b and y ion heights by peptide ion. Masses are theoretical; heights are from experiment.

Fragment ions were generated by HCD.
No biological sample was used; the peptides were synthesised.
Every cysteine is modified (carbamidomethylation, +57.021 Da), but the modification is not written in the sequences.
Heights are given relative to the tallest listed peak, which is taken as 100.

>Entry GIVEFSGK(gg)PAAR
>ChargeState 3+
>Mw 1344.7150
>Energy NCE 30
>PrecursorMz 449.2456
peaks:
171.113=19 <b2> | 175.119=6 <y1> | 207.627=7 <y4²⁺> | 246.156=4 <y2> | 270.181=5 <b3> |
317.193=5 <y3> | 328.696=4 <y5²⁺> | 357.206=5 <y6²⁺> | 399.224=1 <b4> | 400.722=9 <y7²⁺> |
414.246=100 <y4> | 474.257=18 <y8²⁺> | 538.778=3 <y9²⁺> | 546.292=1 <b5> | 588.312=7 <y10²⁺> |
656.384=6 <y5> | 713.405=24 <y6> | 800.437=40 <y7> | 947.506=37 <y8> | 1076.548=4 <y9>
END

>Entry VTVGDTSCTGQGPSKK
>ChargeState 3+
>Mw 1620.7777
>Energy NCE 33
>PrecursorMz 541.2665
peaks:
147.113=6 <y1> | 201.123=39 <b2> | 275.208=3 <y2> | 362.240=2 <y3> | 459.293=6 <y4> |
481.740=4 <y9²⁺> | 516.314=15 <y5> | 525.256=9 <y10²⁺> | 575.780=27 <y11²⁺> | 633.293=14 <y12²⁺> |
661.804=100 <y13²⁺> | 701.394=14 <y7> | 711.338=96 <y14²⁺> | 761.862=37 <y15²⁺> | 802.442=15 <y8> |
962.472=12 <y9> | 1049.504=13 <y10> | 1150.552=3 <y11> | 1265.579=2 <y12> | 1322.600=7 <y13>
END

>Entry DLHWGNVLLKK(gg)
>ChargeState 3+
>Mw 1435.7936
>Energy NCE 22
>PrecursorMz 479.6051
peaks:
229.118=3 <b2> | 251.671=4 <y3²⁺> | 261.156=9 <y1> | 308.213=16 <y4²⁺> | 357.747=4 <y5²⁺> |
362.164=12 <b6²⁺> | 366.177=14 <b3> | 389.251=18 <y2> | 411.698=37 <b7²⁺> | 443.279=2 <y7²⁺> |
468.240=23 <b8²⁺> | 502.335=100 <y3> | 524.782=3 <b9²⁺> | 536.319=8 <y8²⁺> | 552.257=5 <b4> |
604.849=11 <y9²⁺> | 609.278=4 <b5> | 615.419=61 <y4> | 714.487=4 <y5> | 723.321=60 <b6> |
822.389=78 <b7> | 828.530=1 <y6> | 935.473=7 <b8> | 1048.557=3 <b9>
END

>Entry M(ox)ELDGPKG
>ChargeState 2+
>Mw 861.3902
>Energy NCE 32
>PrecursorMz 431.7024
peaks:
204.134=18 <y2> | 277.085=21 <b2> | 301.187=29 <y3> | 358.208=100 <y4> | 390.169=12 <b3> |
473.235=67 <y5> | 562.218=6 <b5> | 586.320=70 <y6> | 715.362=28 <y7>
END

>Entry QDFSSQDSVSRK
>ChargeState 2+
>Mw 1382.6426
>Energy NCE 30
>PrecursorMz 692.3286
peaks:
147.113=10 <y1> | 244.093=44 <b2> | 390.246=28 <y3> | 391.161=26 <b3> | 410.220=4 <y7²⁺> |
453.736=13 <y8²⁺> | 478.193=4 <b4> | 489.314=14 <y4> | 497.252=22 <y9²⁺> | 570.786=100 <y10²⁺> |
576.346=51 <y5> | 619.276=30 <b11²⁺> | 628.299=22 <y11²⁺> | 691.373=60 <y6> | 819.432=36 <y7> |
906.464=56 <y8> | 993.496=68 <y9> | 1140.564=46 <y10> | 1255.591=18 <y11>
END

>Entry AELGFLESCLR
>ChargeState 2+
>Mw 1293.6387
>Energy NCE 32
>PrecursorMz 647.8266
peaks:
175.119=12 <y1> | 201.087=100 <b2> | 288.203=4 <y2> | 314.171=10 <b3> | 371.193=11 <b4> |
448.234=9 <y3> | 462.734=3 <y7²⁺> | 518.261=7 <b5> | 535.266=49 <y4> | 547.787=4 <y9²⁺> |
631.345=1 <b6> | 664.308=78 <y5> | 777.392=81 <y6> | 924.461=32 <y7> | 981.482=92 <y8> |
1094.566=28 <y9>
END

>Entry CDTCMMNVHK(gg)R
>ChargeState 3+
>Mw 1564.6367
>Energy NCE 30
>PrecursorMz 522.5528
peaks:
175.119=25 <y1> | 276.065=47 <b2> | 277.662=21 <y3²⁺> | 327.196=12 <y4²⁺> | 377.113=28 <b3> |
384.217=18 <y5²⁺> | 417.257=37 <y2> | 449.737=40 <y6²⁺> | 515.258=75 <y7²⁺> | 537.143=10 <b4> |
554.316=85 <y3> | 595.273=77 <y8²⁺> | 645.797=100 <y9²⁺> | 653.384=33 <y4> | 668.184=12 <b5> |
703.310=59 <y10²⁺> | 767.427=63 <y5> | 898.468=39 <y6> | 1029.508=23 <y7>
END

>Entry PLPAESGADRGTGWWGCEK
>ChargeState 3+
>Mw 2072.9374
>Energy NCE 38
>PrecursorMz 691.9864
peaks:
147.113=43 <y1> | 211.144=56 <b2> | 276.155=34 <y2> | 436.186=50 <y3> | 493.208=100 <y4> |
618.783=15 <y10²⁺> | 679.287=54 <y5> | 711.815=2 <y12²⁺> | 740.325=15 <y13²⁺> | 783.841=49 <y14²⁺> |
848.363=59 <y15²⁺> | 865.366=9 <y6> | 883.881=64 <y16²⁺> | 922.388=13 <y7> | 932.408=67 <y17²⁺> |
1080.457=12 <y9> | 1236.558=12 <y10> | 1422.622=4 <y12> | 1566.675=4 <y14>
END

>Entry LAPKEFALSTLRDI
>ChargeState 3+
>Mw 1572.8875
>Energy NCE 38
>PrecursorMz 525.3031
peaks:
132.102=2 <y1> | 185.128=30 <b2> | 247.129=1 <y2> | 309.184=2 <y5²⁺> | 343.697=5 <b6²⁺> |
403.230=21 <y3> | 410.276=1 <b4> | 516.314=38 <y4> | 539.319=5 <b5> | 617.362=43 <y5> |
646.864=5 <y11²⁺> | 686.387=28 <b6> | 695.390=4 <y12²⁺> | 704.394=100 <y6> | 757.424=20 <b7> |
817.478=18 <y7> | 870.508=3 <b8> | 888.515=9 <y8> | 1035.583=11 <y9> | 1164.626=14 <y10> |
1292.721=2 <y11>
END

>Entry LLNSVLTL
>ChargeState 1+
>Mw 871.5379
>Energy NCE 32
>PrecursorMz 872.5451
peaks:
227.175=100 <b2> | 233.150=27 <y2> | 341.218=87 <b3> | 346.234=7 <y3> | 428.250=87 <b4> |
527.319=77 <b5> | 640.403=15 <b6> | 741.451=12 <b7>
END

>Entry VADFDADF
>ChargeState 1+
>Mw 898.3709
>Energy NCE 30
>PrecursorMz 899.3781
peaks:
166.086=6 <y1> | 171.113=31 <b2> | 281.113=12 <y2> | 286.140=100 <b3> | 352.150=2 <y3> |
433.208=7 <b4> | 548.235=23 <b5> | 614.246=2 <y5> | 619.272=5 <b6> | 734.299=6 <b7>
END